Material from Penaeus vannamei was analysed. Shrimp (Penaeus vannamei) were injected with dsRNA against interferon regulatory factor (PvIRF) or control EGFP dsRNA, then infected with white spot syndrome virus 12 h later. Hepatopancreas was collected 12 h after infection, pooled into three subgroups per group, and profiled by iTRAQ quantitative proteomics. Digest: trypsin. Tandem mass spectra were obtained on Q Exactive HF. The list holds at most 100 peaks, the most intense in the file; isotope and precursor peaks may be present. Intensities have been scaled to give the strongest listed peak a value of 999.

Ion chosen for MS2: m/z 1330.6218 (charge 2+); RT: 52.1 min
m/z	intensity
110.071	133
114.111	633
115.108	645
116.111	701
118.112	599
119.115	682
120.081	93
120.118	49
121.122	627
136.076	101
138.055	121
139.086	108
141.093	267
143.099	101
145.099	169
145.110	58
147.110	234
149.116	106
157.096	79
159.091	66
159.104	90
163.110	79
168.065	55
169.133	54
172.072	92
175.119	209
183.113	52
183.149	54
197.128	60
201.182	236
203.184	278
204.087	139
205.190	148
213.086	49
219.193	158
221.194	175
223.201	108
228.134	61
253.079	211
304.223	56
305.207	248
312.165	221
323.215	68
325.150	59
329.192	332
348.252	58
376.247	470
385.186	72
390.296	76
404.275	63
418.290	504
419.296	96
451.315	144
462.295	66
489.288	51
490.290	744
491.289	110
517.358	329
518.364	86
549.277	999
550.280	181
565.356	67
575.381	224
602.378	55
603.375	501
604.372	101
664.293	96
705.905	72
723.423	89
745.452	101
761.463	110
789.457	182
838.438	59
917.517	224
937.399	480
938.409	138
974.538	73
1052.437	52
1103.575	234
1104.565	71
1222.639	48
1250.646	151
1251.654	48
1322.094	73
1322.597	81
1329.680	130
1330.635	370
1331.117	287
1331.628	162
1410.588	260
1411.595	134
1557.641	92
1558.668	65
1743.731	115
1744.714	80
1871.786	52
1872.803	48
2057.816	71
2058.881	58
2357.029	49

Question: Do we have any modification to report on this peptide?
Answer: Yes, modified as follows: an iTRAQ 8-plex tag on the N-terminus.

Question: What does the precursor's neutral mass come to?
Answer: 2659.229 Da. Working: subtract the proton mass 1.00728 from the m/z, then multiply by 2.

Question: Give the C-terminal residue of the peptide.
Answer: Arginine (R).

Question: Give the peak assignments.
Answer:
114.11,reporter
115.11,reporter
116.11,reporter
118.11,reporter
119.12,reporter
120.12,reporter
121.12,reporter
136.08,immonium Y
159.09,immonium W
175.12,y1
228.13,int. NI
312.17,y3-NH3
329.19,y3
348.25,a1
376.25,b1
462.30,a2
490.29,b2
549.28,y5
550.28,y5 isotope
575.38,a3
603.38,b3
664.29,y6
761.46,a4
789.46,b4
917.52,b5
937.40,y9
938.41,y9 isotope
974.54,b6
1052.44,y10
1103.58,b7
1250.65,b8
1251.65,b8 isotope
1322.09,p-NH3^2
1322.60,p-NH3^2 isotope
1410.59,y13
1411.60,y13 isotope
1557.64,y14
1743.73,y16
1871.79,y17
1872.80,y17 isotope

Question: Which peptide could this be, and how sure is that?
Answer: [iTRAQ8plex]-ANIWQGEFPNFDSGEDGYPGR
Assignment confidence: almost certain

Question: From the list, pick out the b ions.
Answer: b1, b2, b3, b4, b5, b6, b7 and b8.